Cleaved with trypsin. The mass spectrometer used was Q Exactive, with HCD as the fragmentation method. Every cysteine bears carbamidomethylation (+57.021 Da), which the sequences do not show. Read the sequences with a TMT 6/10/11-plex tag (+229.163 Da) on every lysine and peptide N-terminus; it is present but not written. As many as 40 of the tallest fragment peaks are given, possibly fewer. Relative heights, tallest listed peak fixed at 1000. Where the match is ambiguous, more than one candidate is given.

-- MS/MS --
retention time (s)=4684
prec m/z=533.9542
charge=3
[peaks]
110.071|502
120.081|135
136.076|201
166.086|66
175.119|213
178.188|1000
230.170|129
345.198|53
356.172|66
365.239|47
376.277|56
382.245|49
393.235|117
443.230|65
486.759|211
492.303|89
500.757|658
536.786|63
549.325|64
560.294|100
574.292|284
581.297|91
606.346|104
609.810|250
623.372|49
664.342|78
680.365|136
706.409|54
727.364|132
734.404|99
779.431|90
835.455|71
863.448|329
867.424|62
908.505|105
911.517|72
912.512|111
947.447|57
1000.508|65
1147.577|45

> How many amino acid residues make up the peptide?
12 amino acid residues.

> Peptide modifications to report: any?
None.

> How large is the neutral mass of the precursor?
That works out to 1598.841 Da: (m/z − 1.00728) × 3.

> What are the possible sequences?
#1 YVGGQEHFAHLL	99%

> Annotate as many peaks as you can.
110.071 is H immonium, 120.081 is F immonium, 136.076 is Y immonium, 230.170 is tag ion, 356.172 is int HFA, 365.239 is a1, 382.245 is y3, 393.235 is b1, 492.303 is b2, 500.757 is b7^2, 549.325 is b3, 574.292 is b8^2, 606.346 is b4, 609.810 is b9^2, 706.409 is a5, 734.404 is b5, 835.455 is a6, 863.448 is b6, 1000.508 is b7, 1147.577 is b8

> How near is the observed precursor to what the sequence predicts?
The calculated value is m/z 533.9542, and the resulting error is 0.0 ppm.

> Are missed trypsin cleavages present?
It has none.

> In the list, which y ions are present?
y3.